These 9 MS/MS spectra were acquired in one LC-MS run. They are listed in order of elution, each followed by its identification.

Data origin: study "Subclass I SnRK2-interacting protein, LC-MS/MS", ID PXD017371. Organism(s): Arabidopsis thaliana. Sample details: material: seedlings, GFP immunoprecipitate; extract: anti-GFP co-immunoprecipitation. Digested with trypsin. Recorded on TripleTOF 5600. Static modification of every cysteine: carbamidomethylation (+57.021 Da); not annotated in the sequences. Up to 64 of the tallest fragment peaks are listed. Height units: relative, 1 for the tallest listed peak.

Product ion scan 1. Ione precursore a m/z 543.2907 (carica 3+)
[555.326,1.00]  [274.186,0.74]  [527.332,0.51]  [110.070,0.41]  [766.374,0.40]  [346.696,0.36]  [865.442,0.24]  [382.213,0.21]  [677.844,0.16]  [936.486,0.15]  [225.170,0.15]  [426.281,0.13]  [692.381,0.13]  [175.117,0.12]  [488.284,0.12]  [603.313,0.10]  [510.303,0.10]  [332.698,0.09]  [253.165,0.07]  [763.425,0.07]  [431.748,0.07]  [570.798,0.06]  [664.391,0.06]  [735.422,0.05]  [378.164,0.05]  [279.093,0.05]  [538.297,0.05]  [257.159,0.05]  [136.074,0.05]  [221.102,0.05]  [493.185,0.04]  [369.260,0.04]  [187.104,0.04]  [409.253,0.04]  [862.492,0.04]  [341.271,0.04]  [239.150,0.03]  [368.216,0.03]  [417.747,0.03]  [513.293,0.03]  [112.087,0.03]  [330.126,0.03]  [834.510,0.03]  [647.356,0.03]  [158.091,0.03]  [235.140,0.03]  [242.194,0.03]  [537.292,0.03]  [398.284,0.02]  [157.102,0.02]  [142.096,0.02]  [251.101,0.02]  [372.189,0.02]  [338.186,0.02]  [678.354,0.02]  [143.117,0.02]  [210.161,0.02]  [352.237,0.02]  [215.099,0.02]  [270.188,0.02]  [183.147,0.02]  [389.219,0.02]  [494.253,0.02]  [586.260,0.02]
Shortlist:
- RLVGEHAVYDVDVR [99%]
Error: +1.5 ppm
Intensity explained: 86%
Stretches of unproven order: R1-L2
Peak annotations: y1 (175.117), y2 (274.186), y3 (389.219), y4 (488.284), y5 (603.313), y6 (766.374), y7 (865.442), y8 (936.486), b2 (270.188), b3 (369.260), b4 (426.281), b5 (555.326), b6 (692.381), b6++ (346.696), b7 (763.425), b7++ (382.213), b8 (862.492), b8++ (431.748), b10++ (570.798), b12++ (677.844), y1-NH3 (158.091), y2-NH3 (257.159), y3-NH3 (372.189), b2-NH3 (253.165), b3-NH3 (352.237), b4-NH3 (409.253), b5-NH3 (538.297), b6-NH3++ (338.186), a2 (242.194), a3 (341.271), a4 (398.284), a5 (527.332), a6 (664.391), a7 (735.422), p-H2O+++ (537.292), int(VYD) (378.164), imm(H) (110.070), imm(R-NH3) (112.087), imm(Y) (136.074)

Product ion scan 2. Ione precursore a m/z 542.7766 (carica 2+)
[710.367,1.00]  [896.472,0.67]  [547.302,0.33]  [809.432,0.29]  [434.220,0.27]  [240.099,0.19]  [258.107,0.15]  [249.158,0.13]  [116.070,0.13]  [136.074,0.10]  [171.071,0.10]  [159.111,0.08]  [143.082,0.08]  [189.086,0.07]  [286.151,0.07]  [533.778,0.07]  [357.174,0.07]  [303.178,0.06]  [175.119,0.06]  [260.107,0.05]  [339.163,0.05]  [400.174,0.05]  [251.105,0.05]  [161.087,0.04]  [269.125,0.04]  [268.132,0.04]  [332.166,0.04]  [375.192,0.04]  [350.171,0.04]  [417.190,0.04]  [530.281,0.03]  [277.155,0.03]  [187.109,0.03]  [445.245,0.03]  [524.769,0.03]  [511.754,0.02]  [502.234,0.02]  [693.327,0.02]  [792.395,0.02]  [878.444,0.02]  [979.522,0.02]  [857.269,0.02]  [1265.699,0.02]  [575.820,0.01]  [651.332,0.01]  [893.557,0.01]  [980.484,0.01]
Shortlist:
- STSVYLMQR [99%]
Error: +0.3 ppm
Intensity explained: 78%
Stretches of unproven order: S1-T2
Peak annotations: y1 (175.119), y2 (303.178), y3 (434.220), y4 (547.302), y5 (710.367), y6 (809.432), y7 (896.472), b2 (189.086), b4 (375.192), b6 (651.332), y2-NH3 (286.151), y3-NH3 (417.190), y4-NH3 (530.281), y5-NH3 (693.327), y6-NH3 (792.395), y7-H2O (878.444), y8-H2O (979.522), y8-NH3 (980.484), b3-H2O (258.107), b4-H2O (357.174), p-H2O++ (533.778), int(SV) (187.109), int(YL-CO) (249.158), int(MQ) (260.107), int(YL) (277.155), int(SVY) (350.171), imm(Y) (136.074)

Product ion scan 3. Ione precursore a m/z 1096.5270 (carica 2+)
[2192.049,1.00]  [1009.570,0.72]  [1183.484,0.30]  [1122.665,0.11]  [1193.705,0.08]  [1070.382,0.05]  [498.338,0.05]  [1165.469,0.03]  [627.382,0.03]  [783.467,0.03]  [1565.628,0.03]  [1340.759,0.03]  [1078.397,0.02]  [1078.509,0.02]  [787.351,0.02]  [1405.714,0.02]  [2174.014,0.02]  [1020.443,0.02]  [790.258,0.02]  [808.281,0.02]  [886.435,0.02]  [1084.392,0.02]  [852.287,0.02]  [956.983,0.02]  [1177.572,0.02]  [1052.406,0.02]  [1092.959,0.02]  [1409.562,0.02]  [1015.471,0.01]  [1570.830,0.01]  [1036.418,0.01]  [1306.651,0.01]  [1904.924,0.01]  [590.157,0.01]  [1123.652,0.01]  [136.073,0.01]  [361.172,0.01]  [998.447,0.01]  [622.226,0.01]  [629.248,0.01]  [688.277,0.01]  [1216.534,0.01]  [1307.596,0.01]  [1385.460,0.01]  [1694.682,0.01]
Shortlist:
- VYDDEDDFALPEGVEPLLR [90%]
Error: +3.4 ppm
Intensity explained: 85%
Stretches of unproven order: V1-E5, P11-E12, G13-V14, P16-R19
Peak annotations: y4 (498.338), y5 (627.382), y7 (783.467), y9 (1009.570), y10 (1122.665), y11 (1193.705), y12 (1340.759), y14 (1570.830), b5 (622.226), b7 (852.287), b9 (1070.382), b10 (1183.484), b12 (1409.562), b15 (1694.682), b10-H2O (1165.469), p (2192.049), imm(Y) (136.073)

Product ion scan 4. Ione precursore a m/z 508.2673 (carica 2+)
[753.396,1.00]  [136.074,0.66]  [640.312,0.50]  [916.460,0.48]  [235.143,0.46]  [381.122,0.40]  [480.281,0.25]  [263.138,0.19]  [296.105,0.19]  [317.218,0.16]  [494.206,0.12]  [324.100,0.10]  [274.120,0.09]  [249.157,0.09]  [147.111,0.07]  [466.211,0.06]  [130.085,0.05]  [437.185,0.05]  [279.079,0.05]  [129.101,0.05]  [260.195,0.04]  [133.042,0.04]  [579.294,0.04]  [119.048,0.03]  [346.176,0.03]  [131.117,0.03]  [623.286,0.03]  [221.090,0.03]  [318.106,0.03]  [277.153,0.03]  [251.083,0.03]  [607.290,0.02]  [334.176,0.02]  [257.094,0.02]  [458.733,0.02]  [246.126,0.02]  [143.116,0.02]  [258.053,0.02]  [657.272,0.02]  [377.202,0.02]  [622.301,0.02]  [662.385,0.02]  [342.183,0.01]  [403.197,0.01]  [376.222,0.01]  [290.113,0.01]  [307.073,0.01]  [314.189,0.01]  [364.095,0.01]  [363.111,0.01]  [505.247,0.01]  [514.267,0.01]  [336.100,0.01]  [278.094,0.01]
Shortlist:
- VYICYGLK [99%]
Error: -0.8 ppm
Intensity explained: 90%
Stretches of unproven order: none
Peak annotations: y1 (147.111), y2 (260.195), y3 (317.218), y4 (480.281), y5 (640.312), y6 (753.396), y6++ (377.202), y7 (916.460), y7++ (458.733), b2 (263.138), b3 (376.222), y1-H2O (129.101), y1-NH3 (130.085), y5-NH3 (623.286), a2 (235.143), int(YG) (221.090), int(IC-CO) (246.126), int(YI-CO) (249.157), int(IC) (274.120), int(YI) (277.153), int(CY-CO) (296.105), int(CY) (324.100), int(YGL) (334.176), int(CYG) (381.122), int(YIC) (437.185), int(ICYG) (494.206), imm(C(cam)) (133.042), imm(Y) (136.074)

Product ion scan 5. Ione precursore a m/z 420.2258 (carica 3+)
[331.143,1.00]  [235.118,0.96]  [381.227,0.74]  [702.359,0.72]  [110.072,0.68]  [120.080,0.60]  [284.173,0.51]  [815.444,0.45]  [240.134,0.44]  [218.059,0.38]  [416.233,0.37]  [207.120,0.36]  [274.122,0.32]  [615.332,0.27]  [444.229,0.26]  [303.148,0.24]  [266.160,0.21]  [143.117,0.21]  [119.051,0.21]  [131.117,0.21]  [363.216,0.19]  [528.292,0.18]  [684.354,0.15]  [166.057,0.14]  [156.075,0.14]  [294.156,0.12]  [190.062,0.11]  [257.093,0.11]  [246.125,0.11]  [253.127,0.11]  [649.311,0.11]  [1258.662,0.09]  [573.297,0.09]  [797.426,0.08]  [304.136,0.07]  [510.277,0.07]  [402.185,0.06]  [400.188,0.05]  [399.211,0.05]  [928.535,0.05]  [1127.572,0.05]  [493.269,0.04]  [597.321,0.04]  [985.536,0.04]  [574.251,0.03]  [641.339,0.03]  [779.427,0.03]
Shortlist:
- LCGILSSFPHK [99%]
Error: +1.3 ppm
Intensity explained: 77%
Stretches of unproven order: H10-K11
Peak annotations: y2 (284.173), y3 (381.227), y4 (528.292), y5 (615.332), y6 (702.359), y7 (815.444), y8 (928.535), y9 (985.536), y9++ (493.269), y10++ (573.297), b2 (274.122), b3 (331.143), b4 (444.229), y2-H2O (266.160), y3-H2O (363.216), y5-H2O (597.321), y6-H2O (684.354), y7-H2O (797.426), y10-H2O (1127.572), a2 (246.125), a3 (303.148), a4 (416.233), p (1258.662), int(CG) (218.059), int(PH) (235.118), imm(H) (110.072), imm(F) (120.080)

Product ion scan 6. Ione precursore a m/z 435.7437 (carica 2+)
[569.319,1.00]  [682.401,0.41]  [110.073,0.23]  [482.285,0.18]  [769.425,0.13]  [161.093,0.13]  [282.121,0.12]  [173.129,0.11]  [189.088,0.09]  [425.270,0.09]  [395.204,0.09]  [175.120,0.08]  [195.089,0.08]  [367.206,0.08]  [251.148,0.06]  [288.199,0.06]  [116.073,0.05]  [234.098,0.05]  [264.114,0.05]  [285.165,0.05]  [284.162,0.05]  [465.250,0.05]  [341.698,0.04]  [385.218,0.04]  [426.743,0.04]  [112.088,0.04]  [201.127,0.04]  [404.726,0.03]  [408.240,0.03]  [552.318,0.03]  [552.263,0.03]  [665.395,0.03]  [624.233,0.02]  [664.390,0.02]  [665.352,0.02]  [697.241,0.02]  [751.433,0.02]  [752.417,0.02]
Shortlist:
- TSISGHLR [99%]
Error: +1.1 ppm
Intensity explained: 83%
Stretches of unproven order: none
Peak annotations: y1 (175.120), y2 (288.199), y3 (425.270), y4 (482.285), y5 (569.319), y5++ (285.165), y6 (682.401), y6++ (341.698), y7 (769.425), y7++ (385.218), b2 (189.088), y3-NH3 (408.240), y4-NH3 (465.250), y6-H2O (664.390), y7-H2O (751.433), y7-NH3 (752.417), b3-H2O (284.162), a2 (161.093), p-H2O++ (426.743), int(GH) (195.089), int(SGH) (282.121), int(ISGH) (395.204), imm(H) (110.073), imm(R-NH3) (112.088)

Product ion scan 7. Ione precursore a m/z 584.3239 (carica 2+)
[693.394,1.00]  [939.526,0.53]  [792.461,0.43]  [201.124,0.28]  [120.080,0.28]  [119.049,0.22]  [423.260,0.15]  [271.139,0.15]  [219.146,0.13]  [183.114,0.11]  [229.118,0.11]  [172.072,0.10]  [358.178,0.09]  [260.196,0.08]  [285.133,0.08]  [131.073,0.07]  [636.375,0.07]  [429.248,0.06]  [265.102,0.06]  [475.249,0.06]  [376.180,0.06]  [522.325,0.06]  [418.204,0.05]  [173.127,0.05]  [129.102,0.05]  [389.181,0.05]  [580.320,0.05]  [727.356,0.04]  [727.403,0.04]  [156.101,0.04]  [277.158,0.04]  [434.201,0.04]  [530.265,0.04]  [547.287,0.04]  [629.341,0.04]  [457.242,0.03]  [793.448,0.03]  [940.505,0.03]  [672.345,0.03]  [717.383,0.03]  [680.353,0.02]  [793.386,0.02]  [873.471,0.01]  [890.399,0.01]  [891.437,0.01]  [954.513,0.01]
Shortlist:
- EVFVGNVYLK [99%]
Error: -0.3 ppm
Intensity explained: 73%
Stretches of unproven order: E1-V2, L9-K10
Peak annotations: y2 (260.196), y3 (423.260), y4 (522.325), y5 (636.375), y6 (693.394), y7 (792.461), y8 (939.526), b2 (229.118), b3 (376.180), b4 (475.249), y1-H2O (129.102), b3-H2O (358.178), b4-H2O (457.242), b8-NH3 (891.437), a2 (201.124), int(GN) (172.072), int(VGN) (271.139), int(FVGN) (418.204), int(GNVY) (434.201), imm(F) (120.080)

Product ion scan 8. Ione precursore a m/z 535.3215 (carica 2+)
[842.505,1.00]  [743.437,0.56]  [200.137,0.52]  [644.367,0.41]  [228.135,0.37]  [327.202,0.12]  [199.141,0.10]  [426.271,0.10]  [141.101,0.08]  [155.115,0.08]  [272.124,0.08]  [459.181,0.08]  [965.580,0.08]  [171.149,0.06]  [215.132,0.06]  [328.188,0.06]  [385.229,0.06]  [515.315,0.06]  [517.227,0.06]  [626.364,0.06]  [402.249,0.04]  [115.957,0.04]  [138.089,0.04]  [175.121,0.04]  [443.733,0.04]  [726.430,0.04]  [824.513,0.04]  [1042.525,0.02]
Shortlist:
- NIVVEILNR [99%]
Error: -0.7 ppm
Intensity explained: 77%
Stretches of unproven order: N1-I2, E5-I6, L7-N8
Peak annotations: y1 (175.121), y3 (402.249), y5 (644.367), y6 (743.437), y7 (842.505), b2 (228.135), b3 (327.202), b4 (426.271), y5-H2O (626.364), y7-H2O (824.513), a2 (200.137), int(VVE) (328.188)

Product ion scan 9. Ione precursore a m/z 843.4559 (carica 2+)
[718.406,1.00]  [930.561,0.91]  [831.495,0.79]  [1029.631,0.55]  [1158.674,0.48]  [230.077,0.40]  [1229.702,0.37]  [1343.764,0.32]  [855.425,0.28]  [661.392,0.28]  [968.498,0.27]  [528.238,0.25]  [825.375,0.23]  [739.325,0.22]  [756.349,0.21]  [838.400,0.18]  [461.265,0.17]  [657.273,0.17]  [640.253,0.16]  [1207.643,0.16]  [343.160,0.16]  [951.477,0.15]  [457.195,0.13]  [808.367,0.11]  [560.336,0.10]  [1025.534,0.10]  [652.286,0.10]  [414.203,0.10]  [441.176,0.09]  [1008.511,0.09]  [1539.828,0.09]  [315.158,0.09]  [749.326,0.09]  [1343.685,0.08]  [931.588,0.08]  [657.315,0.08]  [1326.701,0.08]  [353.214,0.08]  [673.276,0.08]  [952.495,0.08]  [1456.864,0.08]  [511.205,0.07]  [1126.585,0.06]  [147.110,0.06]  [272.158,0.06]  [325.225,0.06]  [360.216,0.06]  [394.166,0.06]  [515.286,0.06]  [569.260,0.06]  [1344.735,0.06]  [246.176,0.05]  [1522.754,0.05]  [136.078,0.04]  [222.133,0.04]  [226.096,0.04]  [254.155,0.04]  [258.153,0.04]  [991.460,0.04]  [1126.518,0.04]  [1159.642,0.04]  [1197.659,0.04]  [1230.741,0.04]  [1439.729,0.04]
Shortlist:
- DNLNAEVVLGTVTNVK [99%]
Error: -1.4 ppm
Intensity explained: 79%
Stretches of unproven order: D1-N2, N14-V15
Peak annotations: y4 (461.265), y5 (560.336), y6 (661.392), y7 (718.406), y8 (831.495), y9 (930.561), y10 (1029.631), y11 (1158.674), y12 (1229.702), y13 (1343.764), y14 (1456.864), b2 (230.077), b3 (343.160), b4 (457.195), b5 (528.238), b6 (657.273), b7 (756.349), b8 (855.425), b9 (968.498), b10 (1025.534), b11 (1126.585), b13 (1326.701), b15 (1539.828), b5-NH3 (511.205), b6-NH3 (640.253), b7-NH3 (739.325), b8-NH3 (838.400), b9-NH3 (951.477), b10-NH3 (1008.511), b12-H2O (1207.643), b15-NH3 (1522.754)